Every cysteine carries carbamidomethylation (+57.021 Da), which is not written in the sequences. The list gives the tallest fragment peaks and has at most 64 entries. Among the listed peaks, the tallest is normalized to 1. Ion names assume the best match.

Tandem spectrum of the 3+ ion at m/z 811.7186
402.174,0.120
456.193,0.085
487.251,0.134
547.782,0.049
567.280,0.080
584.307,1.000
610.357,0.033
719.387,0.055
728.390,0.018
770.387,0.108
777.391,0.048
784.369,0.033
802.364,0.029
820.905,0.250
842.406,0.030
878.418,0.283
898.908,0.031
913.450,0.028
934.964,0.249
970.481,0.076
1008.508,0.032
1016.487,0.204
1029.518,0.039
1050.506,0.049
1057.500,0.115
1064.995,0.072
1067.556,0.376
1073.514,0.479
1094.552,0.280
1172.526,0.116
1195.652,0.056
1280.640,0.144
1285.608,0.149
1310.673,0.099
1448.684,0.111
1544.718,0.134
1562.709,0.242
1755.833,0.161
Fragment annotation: 487.251 is y4, 584.307 is y5 +P, 770.387 is y6 +W, 1067.556 is y9 +PSL, 1195.652 is y10 +K, 1310.673 is y11 +D, 777.391 is y14++ +GAD, 820.905 is y15++ +S, 1755.833 is y16 +D, 878.418 is y16++, 934.964 is y17++ +L, 1016.487 is y18++ +Y, 1073.514 is y19++ +N, 402.174 is b3 +TWN, 567.280 is y5-NH3, 1064.995 is y19-NH3++
Peptide: TWNYLDSGADDKPSLWPPENK (very strong, 99%)
PTMs: none | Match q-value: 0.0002 | Precursor neutral mass: 2432.134 Da

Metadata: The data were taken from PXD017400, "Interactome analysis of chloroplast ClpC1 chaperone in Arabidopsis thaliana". Sample from Arabidopsis thaliana. Conditions of this sample: material: rosette leaf, StrepTactin affinity eluate. Peptides were generated by digestion with trypsin. Analysis was carried out on Q Exactive.